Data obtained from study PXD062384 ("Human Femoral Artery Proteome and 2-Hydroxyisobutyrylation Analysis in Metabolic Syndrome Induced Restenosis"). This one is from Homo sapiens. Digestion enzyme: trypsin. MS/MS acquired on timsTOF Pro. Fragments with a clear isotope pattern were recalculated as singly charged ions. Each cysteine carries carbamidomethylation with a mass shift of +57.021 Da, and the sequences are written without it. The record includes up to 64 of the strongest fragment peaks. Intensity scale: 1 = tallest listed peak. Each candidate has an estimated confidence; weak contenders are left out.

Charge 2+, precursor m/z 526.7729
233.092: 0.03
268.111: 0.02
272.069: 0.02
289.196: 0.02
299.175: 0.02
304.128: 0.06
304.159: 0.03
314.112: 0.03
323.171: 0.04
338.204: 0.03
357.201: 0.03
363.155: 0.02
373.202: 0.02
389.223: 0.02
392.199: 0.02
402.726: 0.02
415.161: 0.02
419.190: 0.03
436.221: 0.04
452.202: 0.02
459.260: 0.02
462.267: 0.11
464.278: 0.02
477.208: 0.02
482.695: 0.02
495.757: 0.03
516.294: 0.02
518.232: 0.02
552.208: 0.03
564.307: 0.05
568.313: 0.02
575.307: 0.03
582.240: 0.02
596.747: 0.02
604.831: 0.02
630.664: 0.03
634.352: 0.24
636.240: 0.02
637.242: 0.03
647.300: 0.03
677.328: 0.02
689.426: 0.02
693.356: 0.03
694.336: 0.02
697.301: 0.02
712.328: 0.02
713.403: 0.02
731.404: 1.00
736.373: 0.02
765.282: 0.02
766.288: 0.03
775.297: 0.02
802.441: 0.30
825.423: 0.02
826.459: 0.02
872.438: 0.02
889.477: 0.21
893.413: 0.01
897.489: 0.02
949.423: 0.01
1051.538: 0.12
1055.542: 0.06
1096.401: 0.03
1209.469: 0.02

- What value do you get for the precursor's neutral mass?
  The neutral mass is 1051.531 Da, from (m/z − 1.00728) × 2.

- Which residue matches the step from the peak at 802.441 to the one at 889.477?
  The step is 87.036; serine (S) has residue mass 87.032 and matches it.

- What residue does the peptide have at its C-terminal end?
  R = arginine.

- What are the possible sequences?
  YSAPATLSSR [99%]

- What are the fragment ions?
  731.404 (y7); 802.441 (y8); 634.352 (y6); 889.477 (y9); 462.267 (y4); 304.128 (b3-H2O); 419.190 (b4); 357.201 (y7-H2O++); 233.092 (b2-H2O)

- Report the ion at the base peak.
  Peak m/z 731.404 -> y7: the last 7 residues (PATLSSR), charge 1+.

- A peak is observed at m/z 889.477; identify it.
  The peak at m/z 889.477 is the ion y9, which here means the last 9 residues (SAPATLSSR), charge 1+.

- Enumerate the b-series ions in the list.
  b4.

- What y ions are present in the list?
  y4, y6, y7, y8 and y9.